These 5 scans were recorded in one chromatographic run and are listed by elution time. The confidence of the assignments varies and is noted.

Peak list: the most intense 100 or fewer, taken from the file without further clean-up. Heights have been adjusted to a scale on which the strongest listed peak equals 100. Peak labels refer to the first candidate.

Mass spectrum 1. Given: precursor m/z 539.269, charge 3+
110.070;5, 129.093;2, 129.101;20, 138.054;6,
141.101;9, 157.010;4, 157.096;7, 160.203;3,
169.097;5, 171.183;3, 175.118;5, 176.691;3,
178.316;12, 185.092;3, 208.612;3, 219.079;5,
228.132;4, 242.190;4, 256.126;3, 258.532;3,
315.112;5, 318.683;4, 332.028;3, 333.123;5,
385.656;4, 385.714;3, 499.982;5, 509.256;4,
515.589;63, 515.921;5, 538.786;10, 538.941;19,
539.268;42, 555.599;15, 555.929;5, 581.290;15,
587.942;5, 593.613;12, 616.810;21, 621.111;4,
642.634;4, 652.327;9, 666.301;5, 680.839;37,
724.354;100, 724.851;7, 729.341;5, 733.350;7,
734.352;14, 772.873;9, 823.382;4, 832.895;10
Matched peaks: 175.118 [y1]; 509.256 [y9^2+]; 581.290 [y11^2+]; 616.810 [y12^2+]; 652.327 [y13^2+]; 680.839 [y14^2+]; 724.354 [y15^2+]; 772.873 [y16^2+]; 515.589 [y16^3+]; 169.097 [b2]; 256.126 [b3]; 318.683 [y6-NH3^2+]; 141.101 [a2]; 228.132 [a3]; 539.268 [precursor^3+]; 157.096 [PS-CO internal]; 185.092 [PS internal]; 515.921 [y16^3+ M+1]; 724.851 [y15^2+ M+1]
Best match: APSGAASGYNSPAPGRR (very strong, 99%)

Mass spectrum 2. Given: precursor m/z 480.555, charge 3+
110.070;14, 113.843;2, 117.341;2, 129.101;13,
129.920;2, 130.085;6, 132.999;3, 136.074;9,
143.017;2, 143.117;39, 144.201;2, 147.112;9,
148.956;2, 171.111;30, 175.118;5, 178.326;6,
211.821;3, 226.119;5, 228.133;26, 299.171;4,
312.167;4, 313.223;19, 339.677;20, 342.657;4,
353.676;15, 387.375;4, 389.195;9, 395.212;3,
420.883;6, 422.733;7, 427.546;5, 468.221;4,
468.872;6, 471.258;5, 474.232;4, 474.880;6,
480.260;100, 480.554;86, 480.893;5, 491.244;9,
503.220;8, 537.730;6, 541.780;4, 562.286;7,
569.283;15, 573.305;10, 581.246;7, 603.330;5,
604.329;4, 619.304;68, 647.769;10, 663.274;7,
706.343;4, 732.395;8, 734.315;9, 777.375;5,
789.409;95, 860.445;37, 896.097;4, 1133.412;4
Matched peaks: 147.112 [y1]; 663.274 [y5]; 734.315 [y6]; 569.283 [b4]; 706.343 [b5]; 353.676 [b5^2+]; 777.375 [b6]; 389.195 [b6^2+]; 503.220 [b7^2+]; 129.101 [y1-H2O]; 130.085 [y1-NH3]; 537.730 [b8-H2O^2+]; 581.246 [b9-H2O^2+]; 474.880 [precursor-NH3^3+]; 480.554 [precursor^3+]; 110.070 [immonium H]; 480.893 [precursor^3+ M+1]
Best match: RIAC(nem)HAC(nem)SSNK (strong, 85%)

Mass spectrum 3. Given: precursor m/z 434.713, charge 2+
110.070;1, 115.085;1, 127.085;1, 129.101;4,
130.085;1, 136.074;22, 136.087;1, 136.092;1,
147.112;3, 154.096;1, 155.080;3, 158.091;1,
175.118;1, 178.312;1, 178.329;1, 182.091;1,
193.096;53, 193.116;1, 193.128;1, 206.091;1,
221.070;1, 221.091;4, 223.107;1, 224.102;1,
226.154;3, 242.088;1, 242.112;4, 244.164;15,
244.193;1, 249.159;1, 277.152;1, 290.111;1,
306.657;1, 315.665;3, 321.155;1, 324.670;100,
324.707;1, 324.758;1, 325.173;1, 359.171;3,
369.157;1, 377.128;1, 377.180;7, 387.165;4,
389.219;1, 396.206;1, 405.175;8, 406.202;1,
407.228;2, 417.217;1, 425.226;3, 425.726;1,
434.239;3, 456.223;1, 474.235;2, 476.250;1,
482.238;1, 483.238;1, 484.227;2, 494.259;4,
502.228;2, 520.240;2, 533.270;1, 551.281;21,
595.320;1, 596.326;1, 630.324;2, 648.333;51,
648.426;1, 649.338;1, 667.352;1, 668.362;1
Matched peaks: 147.112 [y1]; 244.164 [y2]; 407.228 [y3]; 494.259 [y4]; 551.281 [y5]; 648.333 [y6]; 324.670 [y6^2+]; 406.202 [y7^2+]; 221.091 [b2]; 129.101 [y1-H2O]; 130.085 [y1-NH3]; 226.154 [y2-H2O]; 389.219 [y3-H2O]; 476.250 [y4-H2O]; 533.270 [y5-H2O]; 630.324 [y6-H2O]; 315.665 [y6-H2O^2+]; 193.096 [a2]; 127.085 [PG-CO internal]; 155.080 [PG internal]; 224.102 [PGS-H2O internal]; 242.112 [PGS internal]; 405.175 [YPGS internal]; 502.228 [PGSYP internal]; 136.074 [immonium Y]; 325.173 [y6^2+ M+1]; 649.338 [y6 M+1]
Best match: GYPGSYPK (very strong, 98%)

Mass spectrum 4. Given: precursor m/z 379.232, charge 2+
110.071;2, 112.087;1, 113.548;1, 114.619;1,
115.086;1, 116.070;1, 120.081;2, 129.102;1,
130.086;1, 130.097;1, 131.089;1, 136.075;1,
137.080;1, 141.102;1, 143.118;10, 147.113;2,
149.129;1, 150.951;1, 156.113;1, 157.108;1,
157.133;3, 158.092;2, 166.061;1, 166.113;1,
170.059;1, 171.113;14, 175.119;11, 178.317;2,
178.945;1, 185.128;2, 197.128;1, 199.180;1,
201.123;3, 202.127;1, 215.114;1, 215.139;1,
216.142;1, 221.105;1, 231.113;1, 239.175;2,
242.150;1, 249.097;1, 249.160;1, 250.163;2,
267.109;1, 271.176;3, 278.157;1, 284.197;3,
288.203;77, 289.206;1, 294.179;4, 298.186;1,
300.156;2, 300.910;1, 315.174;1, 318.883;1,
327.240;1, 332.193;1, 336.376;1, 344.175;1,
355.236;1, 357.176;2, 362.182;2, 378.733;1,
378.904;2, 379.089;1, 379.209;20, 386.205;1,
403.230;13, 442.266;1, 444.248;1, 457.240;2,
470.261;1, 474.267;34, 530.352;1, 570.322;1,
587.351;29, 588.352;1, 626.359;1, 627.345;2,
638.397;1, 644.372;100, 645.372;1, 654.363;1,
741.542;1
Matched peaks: 175.119 [y1]; 288.203 [y2]; 403.230 [y3]; 474.267 [y4]; 587.351 [y5]; 294.179 [y5^2+]; 644.372 [y6]; 171.113 [b2]; 284.197 [b3]; 355.236 [b4]; 470.261 [b5]; 157.108 [y1-H2O]; 158.092 [y1-NH3]; 271.176 [y2-NH3]; 386.205 [y3-NH3]; 457.240 [y4-NH3]; 570.322 [y5-NH3]; 626.359 [y6-H2O]; 627.345 [y6-NH3]; 143.118 [a2]; 327.240 [a4]; 442.266 [a5]; 157.133 [LA-CO internal]; 185.128 [LA internal]; 242.150 [GLA internal]; 300.156 [LAD internal]; 357.176 [GLAD internal]; 112.087 [immonium R-NH3]; 289.206 [y2 M+1]; 588.352 [y5 M+1]; 645.372 [y6 M+1]
Best match: LGLADLR (very strong, 98%)

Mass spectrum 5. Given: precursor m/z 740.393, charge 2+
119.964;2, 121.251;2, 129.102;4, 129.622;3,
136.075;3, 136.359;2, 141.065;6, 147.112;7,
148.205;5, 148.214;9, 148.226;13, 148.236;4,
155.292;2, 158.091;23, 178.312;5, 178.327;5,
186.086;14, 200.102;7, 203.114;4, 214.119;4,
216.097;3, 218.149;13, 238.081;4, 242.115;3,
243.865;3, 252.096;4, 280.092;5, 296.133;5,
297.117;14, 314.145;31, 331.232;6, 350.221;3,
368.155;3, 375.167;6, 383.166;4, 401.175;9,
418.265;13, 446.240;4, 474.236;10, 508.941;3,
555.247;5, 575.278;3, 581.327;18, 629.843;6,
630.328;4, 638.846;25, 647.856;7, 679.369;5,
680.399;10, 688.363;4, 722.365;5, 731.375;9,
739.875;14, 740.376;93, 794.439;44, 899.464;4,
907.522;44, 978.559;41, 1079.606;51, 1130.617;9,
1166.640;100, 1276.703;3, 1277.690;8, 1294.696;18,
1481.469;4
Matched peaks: 978.559 [y8]; 1079.606 [y9]; 1166.640 [y10]; 1294.696 [y11]; 647.856 [y11^2+]; 186.086 [b2]; 314.145 [b3]; 401.175 [b4]; 638.846 [y11-H2O^2+]; 296.133 [b3-H2O]; 297.117 [b3-NH3]; 383.166 [b4-H2O]; 158.091 [a2]; 216.097 [QS internal]
Best match: ANQSTIEIFTLSR (moderate, 75%)

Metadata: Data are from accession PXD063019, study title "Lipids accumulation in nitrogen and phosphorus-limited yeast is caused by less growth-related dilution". Species in the dataset: Yarrowia lipolytica and Rhodotorula toruloides. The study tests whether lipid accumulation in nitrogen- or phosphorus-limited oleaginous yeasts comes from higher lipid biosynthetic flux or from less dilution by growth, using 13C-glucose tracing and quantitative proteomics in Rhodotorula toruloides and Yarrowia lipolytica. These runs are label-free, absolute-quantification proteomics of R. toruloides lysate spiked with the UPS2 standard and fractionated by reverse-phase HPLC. Protein cleavage by trypsin. Method used for fragmentation: HCD.